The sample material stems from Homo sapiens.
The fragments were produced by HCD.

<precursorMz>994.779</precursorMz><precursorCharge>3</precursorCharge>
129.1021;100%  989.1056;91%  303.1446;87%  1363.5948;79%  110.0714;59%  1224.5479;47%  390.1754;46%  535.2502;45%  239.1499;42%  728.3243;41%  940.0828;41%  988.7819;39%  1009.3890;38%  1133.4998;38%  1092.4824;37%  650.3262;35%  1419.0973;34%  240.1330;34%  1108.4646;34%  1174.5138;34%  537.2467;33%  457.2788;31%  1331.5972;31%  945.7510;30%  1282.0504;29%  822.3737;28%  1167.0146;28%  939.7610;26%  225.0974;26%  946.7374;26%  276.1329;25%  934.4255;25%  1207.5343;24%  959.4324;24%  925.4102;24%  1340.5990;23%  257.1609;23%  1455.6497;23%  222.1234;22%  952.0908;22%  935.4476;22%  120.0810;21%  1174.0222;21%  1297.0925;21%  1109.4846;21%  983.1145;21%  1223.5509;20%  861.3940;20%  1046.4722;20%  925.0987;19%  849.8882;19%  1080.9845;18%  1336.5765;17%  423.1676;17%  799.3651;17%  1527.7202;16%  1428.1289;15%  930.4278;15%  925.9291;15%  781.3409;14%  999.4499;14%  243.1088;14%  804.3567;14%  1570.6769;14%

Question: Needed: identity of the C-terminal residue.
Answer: It is phenylalanine (F).

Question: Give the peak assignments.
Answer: y2 +HF 303.14, y3 +S 390.18, y4 +F 537.25, y5 +I 650.33, y7 +GD 822.37, y8 +H 959.43, y9 +S 1046.47, y10 +S 1133.50, y13 +GHQ 1455.65, y13 2+ 728.32, y14 +D 1570.68, y15 2+ +K 849.89, y18 2+ +EGL 999.45, y20 2+ +GE 1092.48, y21 2+ +Y 1174.02, y22 2+ +T 1224.55, y23 2+ +D 1282.05, y24 2+ +Y 1363.59, b2 +KQ 257.16, b4 +YD 535.25, b6 +TY 799.37, b13 1527.72, b15 2+ +GH 861.39, b16 2+ +Q 925.41, b19 2+ +SSH 1080.98, b20 2+ +G 1109.48, b21 2+ +D 1167.01, b22 2+ +I 1223.55, b23 2+ +F 1297.09, b24 2+ +S 1340.60, y7-H2O 804.36, y17-H2O 2+ 925.93, y25-NH3 2+ 1419.10, b2-H2O 239.15, b2-NH3 240.13, b2-H2O 2+ 120.08, b6-H2O 781.34, b24-H2O 2+ 1331.60, parent-H2O 3+ 988.78, parent-NH3 3+ 989.11, int. SH 225.10, imm(H) 110.07, y21 2+ 13C 1174.51

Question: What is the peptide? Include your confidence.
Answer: KQYDTYGEEGLKDGHQSSHGDIFSHF
Estimated probability: 99%

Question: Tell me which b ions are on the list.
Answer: b2, b4, b6, b13, b15, b16, b19, b20, b21, b22, b23 and b24.